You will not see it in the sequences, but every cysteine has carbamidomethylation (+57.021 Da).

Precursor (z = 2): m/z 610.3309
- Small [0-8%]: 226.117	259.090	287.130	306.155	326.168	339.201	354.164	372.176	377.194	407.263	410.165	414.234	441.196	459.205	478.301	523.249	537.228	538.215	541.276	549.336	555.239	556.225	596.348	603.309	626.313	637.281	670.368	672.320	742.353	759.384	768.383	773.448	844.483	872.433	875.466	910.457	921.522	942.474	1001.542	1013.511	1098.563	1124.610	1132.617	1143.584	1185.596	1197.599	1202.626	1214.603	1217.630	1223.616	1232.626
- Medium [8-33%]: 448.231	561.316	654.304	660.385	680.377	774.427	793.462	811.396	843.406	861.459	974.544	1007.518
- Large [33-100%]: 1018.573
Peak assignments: [(407.263, "y3+ +FIK"), (478.301, "y4+ +A"), (549.336, "y5+ +A"), (680.377, "y6+ +M"), (793.462, "y7+ +L"), (921.522, "y8+ +Q"), (1018.573, "y9+ +P"), (1132.617, "y10+ +N"), (742.353, "b7+"), (1001.542, "y9-NH3+"), (410.165, "b4-NH3+"), (523.249, "b5-NH3+"), (226.117, "internal-PQ"), (339.201, "internal-PQL"), (541.276, "internal-PQLMA")]
Likeliest peptide: SNPQLMAAFIK
Estimated confidence: 99%
PTMs: none
Elemental formula: C55H90N14O15S
Cleavages seen: 8 of 10
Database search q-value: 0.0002
Measured neutral mass: 1218.647 Da

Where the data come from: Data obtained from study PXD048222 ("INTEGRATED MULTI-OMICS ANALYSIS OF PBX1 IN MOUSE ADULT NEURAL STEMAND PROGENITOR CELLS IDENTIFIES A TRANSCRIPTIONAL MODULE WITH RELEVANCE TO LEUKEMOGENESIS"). This sample is of Mus musculus origin. The peptides come from proteins digested with trypsin. The instrument used was timsTOF Pro 2. Peaks come from MaxQuant's processed lists, in which most multiply charged fragments are given as 1+.